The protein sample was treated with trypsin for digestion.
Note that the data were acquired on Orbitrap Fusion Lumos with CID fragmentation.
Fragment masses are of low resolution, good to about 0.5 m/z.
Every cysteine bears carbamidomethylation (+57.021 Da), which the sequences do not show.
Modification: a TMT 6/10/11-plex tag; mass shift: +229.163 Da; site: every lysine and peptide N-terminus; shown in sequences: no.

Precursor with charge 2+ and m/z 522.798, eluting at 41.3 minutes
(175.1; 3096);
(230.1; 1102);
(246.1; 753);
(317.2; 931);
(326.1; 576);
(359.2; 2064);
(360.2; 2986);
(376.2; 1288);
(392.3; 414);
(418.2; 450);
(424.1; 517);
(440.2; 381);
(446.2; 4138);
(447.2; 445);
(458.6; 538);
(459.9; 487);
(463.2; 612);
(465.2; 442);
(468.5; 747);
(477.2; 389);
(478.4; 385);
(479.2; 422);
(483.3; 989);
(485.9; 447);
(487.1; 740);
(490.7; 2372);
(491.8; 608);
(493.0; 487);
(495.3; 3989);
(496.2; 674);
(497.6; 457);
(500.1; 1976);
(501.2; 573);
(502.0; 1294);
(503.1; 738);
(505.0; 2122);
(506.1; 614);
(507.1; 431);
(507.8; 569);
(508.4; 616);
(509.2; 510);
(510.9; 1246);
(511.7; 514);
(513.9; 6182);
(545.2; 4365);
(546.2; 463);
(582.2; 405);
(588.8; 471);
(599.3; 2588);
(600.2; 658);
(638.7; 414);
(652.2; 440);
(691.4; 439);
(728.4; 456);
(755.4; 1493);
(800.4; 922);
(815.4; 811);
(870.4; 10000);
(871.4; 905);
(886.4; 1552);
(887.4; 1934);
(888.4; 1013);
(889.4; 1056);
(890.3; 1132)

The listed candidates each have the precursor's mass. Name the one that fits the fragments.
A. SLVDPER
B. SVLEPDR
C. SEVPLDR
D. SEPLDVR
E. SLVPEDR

C, SEVPLDR.

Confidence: strong
Identified fragments: 175.1 = y1; 317.2 = b1; 418.2 = a2; 446.2 = b2; 447.2 = b2 iso1; 483.3 = y4-NH3; 500.1 = y4; 501.2 = y4 iso1; 513.9 = prec-H2O(2+); 545.2 = b3; 546.2 = b3 iso1; 582.2 = y5-NH3; 599.3 = y5; 600.2 = y5 iso1; 728.4 = y6; 755.4 = b5; 870.4 = b6; 871.4 = b6 iso1